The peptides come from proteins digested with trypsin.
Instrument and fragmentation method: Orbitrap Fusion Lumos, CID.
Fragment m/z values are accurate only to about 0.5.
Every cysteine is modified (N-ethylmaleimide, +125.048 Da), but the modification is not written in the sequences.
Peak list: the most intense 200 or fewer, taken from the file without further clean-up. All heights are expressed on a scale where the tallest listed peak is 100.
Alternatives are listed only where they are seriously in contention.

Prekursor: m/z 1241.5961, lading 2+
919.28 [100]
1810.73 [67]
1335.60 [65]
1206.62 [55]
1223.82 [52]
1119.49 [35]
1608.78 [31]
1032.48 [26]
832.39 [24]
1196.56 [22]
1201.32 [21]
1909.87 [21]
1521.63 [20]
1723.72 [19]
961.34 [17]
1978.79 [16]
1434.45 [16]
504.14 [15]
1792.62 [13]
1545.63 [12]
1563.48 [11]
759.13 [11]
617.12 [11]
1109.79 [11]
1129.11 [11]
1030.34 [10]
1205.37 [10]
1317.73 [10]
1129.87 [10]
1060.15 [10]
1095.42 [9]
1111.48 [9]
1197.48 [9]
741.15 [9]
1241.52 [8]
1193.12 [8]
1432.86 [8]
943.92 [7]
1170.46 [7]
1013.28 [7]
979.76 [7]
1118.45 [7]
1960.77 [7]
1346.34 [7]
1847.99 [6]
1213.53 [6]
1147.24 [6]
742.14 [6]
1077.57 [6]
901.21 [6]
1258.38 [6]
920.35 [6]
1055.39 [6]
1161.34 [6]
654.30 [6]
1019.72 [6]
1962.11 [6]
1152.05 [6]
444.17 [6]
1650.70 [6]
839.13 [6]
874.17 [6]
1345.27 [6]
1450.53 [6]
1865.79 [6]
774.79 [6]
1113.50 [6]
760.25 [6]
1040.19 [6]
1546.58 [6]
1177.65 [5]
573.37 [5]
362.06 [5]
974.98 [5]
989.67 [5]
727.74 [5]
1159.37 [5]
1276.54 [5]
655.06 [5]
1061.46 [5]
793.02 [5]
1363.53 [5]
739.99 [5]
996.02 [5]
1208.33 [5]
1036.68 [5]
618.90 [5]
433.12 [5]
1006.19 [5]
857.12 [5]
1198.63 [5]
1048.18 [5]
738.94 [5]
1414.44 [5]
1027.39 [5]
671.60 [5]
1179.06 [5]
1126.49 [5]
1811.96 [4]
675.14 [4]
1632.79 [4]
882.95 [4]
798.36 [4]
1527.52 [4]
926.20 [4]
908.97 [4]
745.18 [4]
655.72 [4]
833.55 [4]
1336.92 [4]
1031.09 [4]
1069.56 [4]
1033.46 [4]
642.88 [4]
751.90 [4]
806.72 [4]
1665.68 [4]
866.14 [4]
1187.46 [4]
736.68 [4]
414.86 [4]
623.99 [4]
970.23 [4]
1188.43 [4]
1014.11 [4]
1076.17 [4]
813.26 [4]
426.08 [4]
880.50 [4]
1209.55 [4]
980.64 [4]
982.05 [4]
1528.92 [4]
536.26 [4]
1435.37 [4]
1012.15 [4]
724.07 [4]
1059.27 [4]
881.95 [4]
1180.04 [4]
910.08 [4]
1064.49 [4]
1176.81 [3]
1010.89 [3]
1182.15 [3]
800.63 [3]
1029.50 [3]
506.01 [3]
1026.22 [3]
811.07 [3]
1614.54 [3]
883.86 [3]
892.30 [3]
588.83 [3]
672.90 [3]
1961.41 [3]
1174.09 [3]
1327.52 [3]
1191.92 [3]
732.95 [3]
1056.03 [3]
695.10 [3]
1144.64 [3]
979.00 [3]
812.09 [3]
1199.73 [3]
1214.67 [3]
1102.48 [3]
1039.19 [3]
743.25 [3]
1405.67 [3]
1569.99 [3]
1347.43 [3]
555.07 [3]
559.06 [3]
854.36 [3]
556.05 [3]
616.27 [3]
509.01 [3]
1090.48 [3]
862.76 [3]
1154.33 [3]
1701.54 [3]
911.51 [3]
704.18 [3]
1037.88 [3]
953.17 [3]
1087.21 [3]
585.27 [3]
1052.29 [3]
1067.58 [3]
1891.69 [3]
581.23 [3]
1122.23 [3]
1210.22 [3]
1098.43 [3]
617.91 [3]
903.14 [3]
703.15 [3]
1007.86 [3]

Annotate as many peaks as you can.
362.06 (y3 +SQK); 433.12 (y4 +A); 504.14 (y5 +A); 617.12 (y6 +L); 832.39 (y8 +SQ); 919.28 (y9 +S); 1032.48 (y10 +I); 1119.49 (y11 +S); 1206.62 (y12 +S); 1335.60 (y13 +E); 1434.45 (y14 +V); 1521.63 (y15 +S); 1608.78 (y16 +S); 1723.72 (y17 +D); 1810.73 (y18 +S); 1909.87 (y19 +V); 444.17 (b4); 759.13 (b7 +EVS); 874.17 (b8 +D); 961.34 (b9 +S); 1276.54 (b12 +SVE); 1363.53 (b13 +S); 1450.53 (b14 +S); 1563.48 (b15 +I); 1650.70 (b16 +S); 1865.79 (b18 +SQ); 1978.79 (b19 +L); 1102.48 (y11-NH3); 426.08 (b4-H2O); 555.07 (b5-H2O); 741.15 (b7-H2O); 1030.34 (b10-H2O); 1545.63 (b15-H2O); 1960.77 (b19-H2O); 760.25 (b7 13C); 833.55 (y8 13C); 920.35 (y9 13C); 1033.46 (y10 13C); 1435.37 (y14 13C)

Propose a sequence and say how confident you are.
LDNTEVSDSSVESSISSQLAASQK, 99%

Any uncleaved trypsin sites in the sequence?
There are none.

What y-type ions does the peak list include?
y3, y4, y5, y6, y8, y9, y10, y11, y12, y13, y14, y15, y16, y17, y18 and y19.

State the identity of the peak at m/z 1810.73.
The identity of the m/z 1810.73 peak is y18: the last 18 residues (SDSSVESSISSQLAASQK), charge 1+.

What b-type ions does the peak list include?
b4, b7, b8, b9, b12, b13, b14, b15, b16, b18 and b19.